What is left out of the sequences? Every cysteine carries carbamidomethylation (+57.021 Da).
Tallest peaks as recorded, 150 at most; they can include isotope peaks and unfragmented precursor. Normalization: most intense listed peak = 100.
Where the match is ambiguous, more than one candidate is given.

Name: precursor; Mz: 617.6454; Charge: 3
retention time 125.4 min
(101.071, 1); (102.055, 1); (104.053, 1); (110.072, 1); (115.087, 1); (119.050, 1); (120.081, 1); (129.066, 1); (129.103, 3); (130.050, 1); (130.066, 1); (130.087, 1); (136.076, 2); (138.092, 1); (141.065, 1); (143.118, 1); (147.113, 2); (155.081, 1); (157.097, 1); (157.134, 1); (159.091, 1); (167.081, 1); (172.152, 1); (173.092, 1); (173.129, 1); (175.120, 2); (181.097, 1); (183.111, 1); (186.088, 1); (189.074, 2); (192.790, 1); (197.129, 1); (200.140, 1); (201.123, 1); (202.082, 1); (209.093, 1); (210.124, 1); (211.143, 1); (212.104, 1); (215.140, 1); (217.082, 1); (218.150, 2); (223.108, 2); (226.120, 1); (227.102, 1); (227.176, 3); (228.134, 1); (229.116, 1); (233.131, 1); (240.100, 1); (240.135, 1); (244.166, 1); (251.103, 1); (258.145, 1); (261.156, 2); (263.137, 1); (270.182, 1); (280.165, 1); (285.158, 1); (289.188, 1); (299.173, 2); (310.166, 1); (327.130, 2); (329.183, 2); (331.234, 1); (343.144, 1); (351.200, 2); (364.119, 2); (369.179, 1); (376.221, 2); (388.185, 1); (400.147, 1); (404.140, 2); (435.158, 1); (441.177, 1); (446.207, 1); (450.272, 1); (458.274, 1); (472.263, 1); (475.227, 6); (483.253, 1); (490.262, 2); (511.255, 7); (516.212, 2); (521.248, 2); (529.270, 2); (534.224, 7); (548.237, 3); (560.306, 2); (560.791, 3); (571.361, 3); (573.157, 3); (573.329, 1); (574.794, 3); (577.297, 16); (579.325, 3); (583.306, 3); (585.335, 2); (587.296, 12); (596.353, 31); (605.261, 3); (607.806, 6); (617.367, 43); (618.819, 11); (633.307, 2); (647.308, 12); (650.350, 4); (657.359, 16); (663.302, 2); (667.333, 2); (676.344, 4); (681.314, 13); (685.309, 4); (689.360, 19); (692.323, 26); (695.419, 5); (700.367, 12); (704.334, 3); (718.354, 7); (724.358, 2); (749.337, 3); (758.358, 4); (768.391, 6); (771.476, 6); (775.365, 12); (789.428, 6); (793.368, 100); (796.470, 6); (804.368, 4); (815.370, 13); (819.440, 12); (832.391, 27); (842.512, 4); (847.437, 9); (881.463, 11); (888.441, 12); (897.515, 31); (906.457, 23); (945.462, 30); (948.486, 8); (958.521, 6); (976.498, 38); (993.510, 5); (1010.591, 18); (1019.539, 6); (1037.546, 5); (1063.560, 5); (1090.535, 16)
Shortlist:
1. VASEM[Oxidation]IANLLTDSNSAAK, 99%
Monoisotopic mass: 1849.9091 Da | Mass error: +2.8 ppm | Bond coverage: 14 of 17 | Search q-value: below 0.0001 | Protein's organism: Toxoplasma gondii
Peak annotations:
ion	m/z
y_8	793.368
b_9	945.462
b_8	832.391
y_7	692.323
y_9	906.457
y_6	577.297
b_8-NH3	815.370
y_8-H2O	775.365
b_6	647.308
y_9-H2O	888.441
b_7	718.354
b_5	534.224
b_8-CH4SO	768.391
y_10	1019.539
y_13-H2O 2+	650.350
b_6-CH4SO	583.306
y_1-H2O	129.103
internal-LL	227.176
y_14-NH3 2+	724.358
y_4	376.221
y_1	147.113
y_5	490.262
b_5-H2O	516.212
y_2	218.150
internal-SEM[Oxidation]	364.119
internal-DSNS	404.140
internal-IAN	299.173
y_3	289.188
internal-SE	217.082
y_2-H2O	200.140
internal-LT	215.140
a_2	143.118
y_8-H2O 2+	388.185
internal-M[Oxidation]IAN	446.207
internal-ASEM[Oxidation]	435.158
y_1-NH3	130.087
b_3-H2O	240.135
b_3	258.145
b_4-H2O	369.179
internal-NL	228.134
internal-LT-H2O	197.129
y_2-NH3	201.123
internal-AN	186.088
internal-SN	202.082
Imm-E	102.055
Imm-M	104.053

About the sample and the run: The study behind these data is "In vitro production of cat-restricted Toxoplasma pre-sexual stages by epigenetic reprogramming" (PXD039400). The study's record names Homo sapiens and Toxoplasma gondii RH. Conditions of this sample: strain: RH AP2XII-1 mAID / AP2XI-2 mAID; material: infected human foreskin fibroblast cells; genotype: AP2XII-1 and AP2XI-2 conditional double knockdown (auxin-inducible degron); treatment: indole-3-acetic acid (AP2 depletion); time: 48 h; medium: DMEM with 10% fetal bovine serum. The protease used was trypsin. Acquired on Q Exactive HF.